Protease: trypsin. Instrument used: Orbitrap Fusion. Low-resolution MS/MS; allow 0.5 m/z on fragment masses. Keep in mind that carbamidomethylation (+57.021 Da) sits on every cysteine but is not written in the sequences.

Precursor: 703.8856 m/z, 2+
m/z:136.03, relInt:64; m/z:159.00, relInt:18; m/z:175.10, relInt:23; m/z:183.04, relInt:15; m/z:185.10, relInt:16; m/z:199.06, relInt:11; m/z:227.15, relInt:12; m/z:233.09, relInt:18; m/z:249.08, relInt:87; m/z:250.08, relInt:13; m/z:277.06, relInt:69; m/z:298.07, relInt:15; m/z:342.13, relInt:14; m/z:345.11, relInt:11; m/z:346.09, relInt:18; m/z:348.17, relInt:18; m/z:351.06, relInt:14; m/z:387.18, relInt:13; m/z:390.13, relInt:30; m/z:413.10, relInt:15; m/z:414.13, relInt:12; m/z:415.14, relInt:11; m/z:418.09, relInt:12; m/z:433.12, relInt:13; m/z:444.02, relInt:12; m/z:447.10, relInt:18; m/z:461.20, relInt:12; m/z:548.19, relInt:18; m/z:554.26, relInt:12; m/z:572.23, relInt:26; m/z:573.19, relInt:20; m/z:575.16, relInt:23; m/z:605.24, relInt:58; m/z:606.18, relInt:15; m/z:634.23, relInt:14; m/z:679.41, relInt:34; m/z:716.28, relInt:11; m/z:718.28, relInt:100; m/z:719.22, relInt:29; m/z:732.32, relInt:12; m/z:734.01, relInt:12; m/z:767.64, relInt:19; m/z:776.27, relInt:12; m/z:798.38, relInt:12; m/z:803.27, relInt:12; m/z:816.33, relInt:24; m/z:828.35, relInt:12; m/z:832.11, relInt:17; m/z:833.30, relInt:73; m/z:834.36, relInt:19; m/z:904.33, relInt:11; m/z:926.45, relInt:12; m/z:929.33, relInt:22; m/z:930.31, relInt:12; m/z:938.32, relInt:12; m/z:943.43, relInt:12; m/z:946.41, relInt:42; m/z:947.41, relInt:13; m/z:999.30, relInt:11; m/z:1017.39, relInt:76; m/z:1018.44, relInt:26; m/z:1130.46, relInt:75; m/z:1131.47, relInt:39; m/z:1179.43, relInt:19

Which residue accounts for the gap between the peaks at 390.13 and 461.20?
The residue matching the gap of 71.07 is alanine (A), residue mass 71.04.

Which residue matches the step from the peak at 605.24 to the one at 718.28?
That is a gap of 113.04, so it matches leucine or isoleucine (L/I) (residue mass 113.08).

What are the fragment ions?
y(1) 175.10
a(2) 249.08
b(2) 277.06
y(3) 346.09
b(3) 390.13
a(4) 433.12
y(4) 447.10
b(4) 461.20
y(5) 548.19
y(6) 605.24
y(6) isotope 606.18
y(7) 718.28
y(7) isotope 719.22
y(8)-NH3 816.33
y(8) 833.30
y(8) isotope 834.36
y(9) 946.41
y(9) isotope 947.41
y(10) 1017.39
y(10) isotope 1018.44
y(11) 1130.46
y(11) isotope 1131.47

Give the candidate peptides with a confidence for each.
YILALDLGTTGNR, 99%

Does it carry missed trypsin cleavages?
No, none.

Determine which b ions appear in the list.
b2, b3 and b4.